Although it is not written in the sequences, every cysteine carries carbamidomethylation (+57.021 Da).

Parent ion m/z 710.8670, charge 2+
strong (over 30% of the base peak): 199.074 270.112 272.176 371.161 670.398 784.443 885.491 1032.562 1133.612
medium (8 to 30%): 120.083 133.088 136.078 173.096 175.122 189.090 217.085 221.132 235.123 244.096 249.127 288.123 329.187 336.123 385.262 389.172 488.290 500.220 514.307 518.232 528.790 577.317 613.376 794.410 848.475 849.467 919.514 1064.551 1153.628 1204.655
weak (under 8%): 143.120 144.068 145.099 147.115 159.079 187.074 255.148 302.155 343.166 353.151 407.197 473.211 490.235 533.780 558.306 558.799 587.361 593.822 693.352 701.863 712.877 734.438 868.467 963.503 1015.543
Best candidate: DTATFTNGVEIPR - confident, 99%
Formula: C61H97N17O22
Monoisotopic mass: 1419.6994 Da
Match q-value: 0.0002
Precursor neutral mass: 1419.719 Da
Order taken from the database: D1-T2
Interpreted peaks: [(120.083, "imm. F"), (145.099, "int(TA-CO)"), (173.096, "int(TA)"), (175.122, "y1"), (189.090, "a2"), (199.074, "b2-H2O"), (217.085, "b2"), (221.132, "int(TF-CO)"), (249.127, "int(TF)"), (255.148, "y2-NH3"), (270.112, "b3-H2O"), (272.176, "y2"), (288.123, "b3"), (371.161, "b4-H2O"), (385.262, "y3"), (389.172, "b4"), (514.307, "y4"), (518.232, "b5-H2O"), (558.306, "y10-H2O^2+"), (558.799, "y10-NH3^2+"), (593.822, "y11-H2O^2+"), (613.376, "y5"), (670.398, "y6"), (701.863, "precursor-H2O^2+"), (784.443, "y7"), (868.467, "y8-NH3"), (885.491, "y8"), (1015.543, "y9-NH3"), (1032.562, "y9"), (1133.612, "y10"), (1204.655, "y11")]

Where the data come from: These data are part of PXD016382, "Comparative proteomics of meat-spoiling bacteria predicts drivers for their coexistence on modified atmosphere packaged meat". The sample: material: bacterial cells; medium: meat simulation medium; time: exponential growth phase. Protein digestion was performed with trypsin. Instrument: Q Exactive HF-X; fragmentation: HCD.